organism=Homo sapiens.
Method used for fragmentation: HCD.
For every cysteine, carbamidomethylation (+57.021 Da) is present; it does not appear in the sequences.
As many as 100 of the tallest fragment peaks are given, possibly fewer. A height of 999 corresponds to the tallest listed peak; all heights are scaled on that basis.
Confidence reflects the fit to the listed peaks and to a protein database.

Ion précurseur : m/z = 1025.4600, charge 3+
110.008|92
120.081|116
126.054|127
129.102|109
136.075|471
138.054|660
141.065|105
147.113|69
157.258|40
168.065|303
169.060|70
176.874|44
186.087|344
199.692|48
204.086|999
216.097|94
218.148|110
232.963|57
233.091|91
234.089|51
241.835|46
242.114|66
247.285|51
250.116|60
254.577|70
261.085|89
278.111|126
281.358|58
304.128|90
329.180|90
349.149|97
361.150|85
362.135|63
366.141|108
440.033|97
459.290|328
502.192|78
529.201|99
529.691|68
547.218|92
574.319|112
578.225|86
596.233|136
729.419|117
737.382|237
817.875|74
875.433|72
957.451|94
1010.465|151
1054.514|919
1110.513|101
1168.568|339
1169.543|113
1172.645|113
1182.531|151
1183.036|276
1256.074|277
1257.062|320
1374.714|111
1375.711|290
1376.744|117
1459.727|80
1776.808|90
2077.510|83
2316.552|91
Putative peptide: ANYNTFGSAEAATSDDYKNPGYYDIQAK
Assignment confidence: 0.99
Alternatives: -
PTMs: none | Precursor mass error: +0.1 ppm | Explained intensity: 49% | Cleavages seen: 16 of 27 | Observed mass: 3073.358 Da
Annotated peaks: 147.113 y1 | 218.148 y2 | 459.290 y4 | 574.319 y5 | 737.382 y6 | 957.451 y8 | 1054.514 y9 | 1168.568 y10 | 1459.727 y12 | 1776.808 y15 | 1010.465 y18²⁺ | 1110.513 y20²⁺ | 1182.531 y22²⁺ | 1256.074 y23²⁺ | 186.087 b2 | 349.149 b3 | 129.102 y1-H2O | 329.180 y3-NH3 | 169.060 b2-NH3 | 547.218 b5-NH3 | 216.097 internal NT | 250.116 internal NY-CO | 278.111 internal NY | 596.233 internal PGYYD | 120.081 immonium F | 136.075 immonium Y | 1183.036 y22²⁺ 13C